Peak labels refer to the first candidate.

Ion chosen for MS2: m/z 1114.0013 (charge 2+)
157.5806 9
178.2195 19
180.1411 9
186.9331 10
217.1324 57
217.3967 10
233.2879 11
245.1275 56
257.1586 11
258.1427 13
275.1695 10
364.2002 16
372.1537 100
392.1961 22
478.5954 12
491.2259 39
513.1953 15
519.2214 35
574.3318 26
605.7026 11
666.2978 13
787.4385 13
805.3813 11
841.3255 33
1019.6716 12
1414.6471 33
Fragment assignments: 275.1695 [y2], 574.3318 [y4], 787.4385 [y6], 1414.6471 [y12], 372.1537 [b3], 519.2214 [b4], 257.1586 [y2-H2O], 258.1427 [y2-NH3], 491.2259 [a4], 217.1324 [PF-CO internal], 245.1275 [PF internal], 392.1961 [PFF internal], 513.1953 [PEGND internal]
Likeliest peptide: (-17.03)-QYPFFFPEGNDDNVWLQK (0.90)
Chemical formula: C107H139N23O30 | Calculated mass: 2226.0058 Da | Explained intensity: 71% | Bond coverage: 6 of 17 | Precursor neutral mass: 2225.988 Da | Stretches of unproven order: Q1-P3, P7-D12, N13-V14, W15-L16, Q17-K18

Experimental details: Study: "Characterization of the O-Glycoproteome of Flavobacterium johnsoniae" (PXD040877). Organism(s): Flavobacterium johnsoniae UW101. Conditions of this sample: strain: UW101; material: soluble fraction; extract: SDS-PAGE gel bands, trypsin digest. The enzyme used for digestion was trypsin. The mass spectrometer was Orbitrap Fusion Lumos.